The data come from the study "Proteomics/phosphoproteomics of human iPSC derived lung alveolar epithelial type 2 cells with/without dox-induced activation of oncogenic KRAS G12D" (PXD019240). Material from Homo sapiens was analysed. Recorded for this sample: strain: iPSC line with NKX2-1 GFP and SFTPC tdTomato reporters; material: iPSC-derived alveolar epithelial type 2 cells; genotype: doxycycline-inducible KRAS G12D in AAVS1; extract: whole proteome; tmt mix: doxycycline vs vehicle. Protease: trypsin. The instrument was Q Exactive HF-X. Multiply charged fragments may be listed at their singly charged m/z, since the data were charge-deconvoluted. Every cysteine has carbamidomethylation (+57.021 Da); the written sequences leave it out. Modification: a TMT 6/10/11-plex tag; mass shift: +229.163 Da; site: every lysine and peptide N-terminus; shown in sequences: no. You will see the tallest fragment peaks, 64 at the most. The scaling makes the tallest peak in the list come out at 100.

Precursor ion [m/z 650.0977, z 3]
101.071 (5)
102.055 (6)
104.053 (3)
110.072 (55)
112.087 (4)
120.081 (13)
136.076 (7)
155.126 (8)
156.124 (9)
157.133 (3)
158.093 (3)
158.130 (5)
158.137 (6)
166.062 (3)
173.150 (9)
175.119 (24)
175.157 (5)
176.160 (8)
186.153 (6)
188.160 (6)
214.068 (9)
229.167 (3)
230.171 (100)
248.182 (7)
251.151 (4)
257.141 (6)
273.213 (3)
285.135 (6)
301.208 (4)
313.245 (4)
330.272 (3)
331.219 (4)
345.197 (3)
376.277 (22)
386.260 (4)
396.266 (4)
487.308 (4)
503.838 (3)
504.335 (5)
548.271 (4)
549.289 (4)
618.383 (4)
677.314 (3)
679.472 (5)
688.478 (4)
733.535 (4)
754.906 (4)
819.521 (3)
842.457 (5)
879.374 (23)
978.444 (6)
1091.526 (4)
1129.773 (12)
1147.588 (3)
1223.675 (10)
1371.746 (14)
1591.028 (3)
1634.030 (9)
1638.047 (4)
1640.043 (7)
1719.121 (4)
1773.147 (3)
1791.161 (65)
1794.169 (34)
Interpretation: TKMPSLVKK - 90%
Modified residues: only the fixed ones
Precursor error: -0.7 ppm
Bonds covered: 5 of 8
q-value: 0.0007
From protein: Formin-binding protein 4 (FNBP4, Q8N3X1)
Species: Homo sapiens
Neutral mass: 1947.271 Da
Matched peaks: 104.053: imm M; 230.171: intact tag; 331.219: b1; 376.277: y1; 688.478: b2; 733.535: y2; 819.521: b3; 1129.773: y6